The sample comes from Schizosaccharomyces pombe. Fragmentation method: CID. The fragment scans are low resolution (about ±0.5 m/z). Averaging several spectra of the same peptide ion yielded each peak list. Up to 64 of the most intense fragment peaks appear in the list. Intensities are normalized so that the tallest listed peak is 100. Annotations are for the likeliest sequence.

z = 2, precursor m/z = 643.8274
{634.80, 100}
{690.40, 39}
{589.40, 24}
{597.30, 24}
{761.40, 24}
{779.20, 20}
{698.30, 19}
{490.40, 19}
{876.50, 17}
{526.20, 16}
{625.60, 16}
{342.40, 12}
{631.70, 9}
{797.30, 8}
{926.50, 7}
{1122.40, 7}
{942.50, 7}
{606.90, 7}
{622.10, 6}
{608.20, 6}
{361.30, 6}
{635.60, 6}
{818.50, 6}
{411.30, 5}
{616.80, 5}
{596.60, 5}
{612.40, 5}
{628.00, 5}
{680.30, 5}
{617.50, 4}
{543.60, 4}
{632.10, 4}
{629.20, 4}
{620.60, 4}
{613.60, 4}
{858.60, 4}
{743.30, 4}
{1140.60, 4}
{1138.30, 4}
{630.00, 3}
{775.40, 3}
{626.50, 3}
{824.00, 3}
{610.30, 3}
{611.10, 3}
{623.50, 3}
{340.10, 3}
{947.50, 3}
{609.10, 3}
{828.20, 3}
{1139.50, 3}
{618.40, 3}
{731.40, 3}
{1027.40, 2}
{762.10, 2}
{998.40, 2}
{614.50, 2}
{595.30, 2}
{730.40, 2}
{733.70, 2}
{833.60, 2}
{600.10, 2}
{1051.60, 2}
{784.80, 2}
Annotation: 361.30 is y3+ +TLK | 490.40 is y4+ +E | 589.40 is y5+ +V | 690.40 is y6+ +T | 761.40 is y7+ +A | 876.50 is y8+ +D | 947.50 is y9+ +A | 340.10 is b3+ +Q[Gln->pyro-Glu]DL | 411.30 is b4+ +A | 526.20 is b5+ +D | 597.30 is b6+ +A | 698.30 is b7+ +T | 797.30 is b8+ +V | 926.50 is b9+ +E | 1027.40 is b10+ +T | 1140.60 is b11+ +L | 680.30 is b7-H2O+ | 634.80 is precursor-H2O++
Leading candidate: Q[Gln->pyro-Glu]DLADATVETLK
Est. probability: 99%
Modifications: cyclisation to pyroglutamate on Q1; Elemental formula: C55H91N13O22; Matched intensity: 60%; Cleavages seen: 9 of 11; Protein: 26S proteasome regulatory subunit rpn1 (rpn1, P87048); Protein positions: 569-580; Stretches of unproven order: Q1-L3